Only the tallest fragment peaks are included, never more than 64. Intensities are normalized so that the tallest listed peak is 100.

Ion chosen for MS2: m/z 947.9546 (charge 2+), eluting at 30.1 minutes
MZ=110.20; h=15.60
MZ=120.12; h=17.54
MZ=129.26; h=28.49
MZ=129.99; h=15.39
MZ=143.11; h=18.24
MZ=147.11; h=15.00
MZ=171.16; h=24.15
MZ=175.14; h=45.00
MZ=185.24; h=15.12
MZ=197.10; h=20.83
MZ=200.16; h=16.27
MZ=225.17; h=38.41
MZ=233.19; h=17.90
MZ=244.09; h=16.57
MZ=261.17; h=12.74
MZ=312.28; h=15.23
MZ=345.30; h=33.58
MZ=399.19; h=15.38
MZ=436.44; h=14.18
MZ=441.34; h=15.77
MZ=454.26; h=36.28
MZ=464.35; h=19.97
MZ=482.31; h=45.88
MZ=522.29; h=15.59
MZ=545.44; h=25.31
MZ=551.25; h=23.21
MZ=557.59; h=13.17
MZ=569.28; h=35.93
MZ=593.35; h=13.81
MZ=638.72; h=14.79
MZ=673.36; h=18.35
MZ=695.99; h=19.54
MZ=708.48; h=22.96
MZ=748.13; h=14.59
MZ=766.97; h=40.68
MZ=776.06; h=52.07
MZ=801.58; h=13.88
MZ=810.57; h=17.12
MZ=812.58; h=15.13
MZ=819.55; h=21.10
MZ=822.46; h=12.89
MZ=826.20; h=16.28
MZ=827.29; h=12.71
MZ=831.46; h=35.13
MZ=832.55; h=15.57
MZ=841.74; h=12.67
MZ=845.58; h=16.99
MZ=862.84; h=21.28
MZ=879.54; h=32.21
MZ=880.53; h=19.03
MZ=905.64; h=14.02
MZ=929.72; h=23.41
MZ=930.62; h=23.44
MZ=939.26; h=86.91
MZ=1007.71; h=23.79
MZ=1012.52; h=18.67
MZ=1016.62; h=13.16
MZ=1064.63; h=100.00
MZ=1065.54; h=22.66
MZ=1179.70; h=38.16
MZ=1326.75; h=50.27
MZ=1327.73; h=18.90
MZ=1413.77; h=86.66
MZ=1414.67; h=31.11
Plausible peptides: {"GLSSHSFDGQGNYSLGIR": "99%"}
Mods: none; Formula: C81H123N25O28; Calculated mass: 1893.8969 Da; Matched intensity: 65%; Cleavages seen: 12 of 17; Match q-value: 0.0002; From protein: Large ribosomal subunit protein uL5 (rplE, P57579); Protein positions: 116-133; Residues the ladder does not order: G1-L2, S4-H5, S14-I17
Fragment assignments:
110.20	immonium H
120.12	immonium F
143.11	a2
171.16	b2
175.14	y1
345.30	y3 or b4
441.34	y4-NH3
464.35	b5-H2O
482.31	b5
545.44	y5
551.25	b6-H2O
569.28	b6
708.48	y6
766.97	y14-H2O++ or b15-H2O++
776.06	y14++ or b15++
810.57	y15-H2O++
819.55	y15++
822.46	y7
831.46	b8
832.55	b8 M+1
879.54	y8
880.53	y8 M+1
939.26	parent-H2O++
1007.71	y9
1016.62	b10
1064.63	y10
1065.54	y10 M+1
1179.70	y11
1326.75	y12
1327.73	y12 M+1
1413.77	y13
1414.67	y13 M+1

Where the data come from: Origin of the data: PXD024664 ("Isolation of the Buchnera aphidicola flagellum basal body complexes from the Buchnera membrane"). Origin (species): Buchnera aphidicola str. APS (Acyrthosiphon pisum). Conditions of this sample: strain: APS (symbiont of Acyrthosiphon pisum); material: Buchnera cells isolated from pea aphids; host: Acyrthosiphon pisum line LSR1, 4th instar. Protease: trypsin. Instrument of acquisition: Orbitrap Fusion. Fragments were measured at unit resolution, so match them within 0.5 m/z.